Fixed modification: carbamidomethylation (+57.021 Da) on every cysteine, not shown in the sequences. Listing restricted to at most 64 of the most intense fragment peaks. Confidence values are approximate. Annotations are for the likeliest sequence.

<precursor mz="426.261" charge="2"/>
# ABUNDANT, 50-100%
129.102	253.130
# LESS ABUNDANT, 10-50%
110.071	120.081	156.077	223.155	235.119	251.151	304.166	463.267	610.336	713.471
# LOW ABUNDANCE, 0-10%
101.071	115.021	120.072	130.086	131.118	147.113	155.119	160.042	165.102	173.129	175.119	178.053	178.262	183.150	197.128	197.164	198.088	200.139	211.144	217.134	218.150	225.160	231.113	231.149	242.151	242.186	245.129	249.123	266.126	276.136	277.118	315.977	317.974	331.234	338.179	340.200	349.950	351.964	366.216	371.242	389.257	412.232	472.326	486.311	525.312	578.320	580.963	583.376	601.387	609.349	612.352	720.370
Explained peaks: 110.07: immonium H; 120.08: immonium F; 156.08: y1; 225.16: b2-NH3; 235.12: y2-H2O; 242.19: b2; 253.13: y2; 366.22: y3; 371.24: b3-H2O; 389.26: b3; 463.27: y4; 486.31: b4; 610.34: y5
Candidate sequences:
1. IKFPLPH | 95%
PTMs: none
Elemental formula: C43H66N10O8
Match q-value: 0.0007
Source protein: Large ribosomal subunit protein eL20 (Rpl18a, P62717)
Location: 150-156
Species: Mus musculus
Measured neutral mass: 850.507 Da
Peptide ends: one end was not made by the enzyme

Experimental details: Sampled organism(s): Mus musculus. Sample conditions: strain: EGFP-SSC cell line; material: spermatogonial stem cell lysate; treatment: H3K9me2 peptide bait; time: 48 h differentiation co-culture; extract: biotin-streptavidin peptide pull-down, on-bead digest. The proteins had been digested by trypsin. The instrument used was Orbitrap Fusion Lumos. Where isotope peaks gave a fragment's charge, it was converted to its singly charged m/z.